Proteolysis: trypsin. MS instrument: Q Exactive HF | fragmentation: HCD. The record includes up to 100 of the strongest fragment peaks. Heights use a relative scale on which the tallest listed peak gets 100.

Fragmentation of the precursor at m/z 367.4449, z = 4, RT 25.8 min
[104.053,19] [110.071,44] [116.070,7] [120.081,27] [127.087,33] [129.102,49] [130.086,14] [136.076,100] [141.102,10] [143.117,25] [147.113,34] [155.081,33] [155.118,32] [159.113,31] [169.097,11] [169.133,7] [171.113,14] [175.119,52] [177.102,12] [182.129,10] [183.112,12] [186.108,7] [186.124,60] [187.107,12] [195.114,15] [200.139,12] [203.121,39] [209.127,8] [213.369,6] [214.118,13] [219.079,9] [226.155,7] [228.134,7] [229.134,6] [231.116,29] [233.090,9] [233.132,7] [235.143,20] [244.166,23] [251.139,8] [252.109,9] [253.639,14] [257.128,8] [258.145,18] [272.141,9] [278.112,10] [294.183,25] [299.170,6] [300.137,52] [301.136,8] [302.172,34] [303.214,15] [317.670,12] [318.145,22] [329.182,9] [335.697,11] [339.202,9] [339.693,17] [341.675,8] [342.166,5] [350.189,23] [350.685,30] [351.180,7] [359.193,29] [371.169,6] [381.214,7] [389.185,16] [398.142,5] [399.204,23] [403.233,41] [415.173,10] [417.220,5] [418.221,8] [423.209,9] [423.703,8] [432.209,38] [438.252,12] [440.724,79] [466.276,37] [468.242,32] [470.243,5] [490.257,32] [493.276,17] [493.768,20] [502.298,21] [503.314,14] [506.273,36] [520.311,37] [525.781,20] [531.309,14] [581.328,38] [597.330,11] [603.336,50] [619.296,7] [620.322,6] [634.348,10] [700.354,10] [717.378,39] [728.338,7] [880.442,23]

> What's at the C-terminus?
Residue: arginine (R).

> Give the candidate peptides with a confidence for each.
VMSVAVYNHYKR (99%)

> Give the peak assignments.
104.053 [imm(M)] | 110.071 [imm(H)] | 136.076 [imm(Y)] | 143.117 [int VA-CO] | 159.113 [int SV-CO] | 169.097 [int SV-H2O] | 171.113 [int VA] | 175.119 [y1] | 187.107 [int SV] | 203.121 [a2] | 219.079 [int MS] | 231.116 [b2] | 252.109 [int NH] | 258.145 [int SVA] | 278.112 [int YN] | 300.137 [b3-H2O] | 302.172 [y4 2+] | 303.214 [y2] | 318.145 [b3] | 359.193 [y5 2+] | 389.185 [int MSVA] | 399.204 [b4-H2O] | 415.173 [int YNH] | 417.220 [b4] | 432.209 [y6-NH3 2+] | 440.724 [y6 2+] | 466.276 [y3] | 470.243 [b5-H2O] | 490.257 [y7 2+] | 525.781 [y8 2+] | 603.336 [y4] | 700.354 [y5-NH3] | 717.378 [y5] | 880.442 [y6]